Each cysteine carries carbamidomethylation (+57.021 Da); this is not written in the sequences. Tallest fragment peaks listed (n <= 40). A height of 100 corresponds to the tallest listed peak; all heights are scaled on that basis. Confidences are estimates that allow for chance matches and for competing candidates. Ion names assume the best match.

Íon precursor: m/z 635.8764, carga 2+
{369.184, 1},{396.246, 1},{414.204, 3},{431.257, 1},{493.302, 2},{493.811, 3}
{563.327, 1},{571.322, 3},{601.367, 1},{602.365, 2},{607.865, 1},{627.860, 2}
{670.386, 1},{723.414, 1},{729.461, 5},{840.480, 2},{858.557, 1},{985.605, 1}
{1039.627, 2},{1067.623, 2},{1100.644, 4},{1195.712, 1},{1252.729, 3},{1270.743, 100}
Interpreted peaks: {"431.26": "y5+", "601.37": "y7+", "729.46": "y8+", "985.61": "y11+", "493.30": "y11++", "1100.64": "y12+", "414.20": "b5+", "670.39": "b7+", "840.48": "b9+", "1067.62": "b12+", "1195.71": "y13-H2O+", "723.41": "b8-H2O+", "1039.63": "a12+", "1270.74": "prec+"}
ID: GLDGAKKAVGGLGK
Confidence: confident, 99%
Other candidates: n/a
Mods: none
Molecular formula: C55H99N17O17
Mass error: -1.8 ppm
Protein match: Dermcidin (DCD, P81605)

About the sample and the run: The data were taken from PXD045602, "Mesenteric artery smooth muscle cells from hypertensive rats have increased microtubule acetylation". Organism of origin: Rattus norvegicus. Digestion enzyme: trypsin. Measurements were performed with timsTOF Pro as the instrument. These are deconvoluted peaks, so an ion of higher charge, the precursor included, can appear at its 1+ m/z.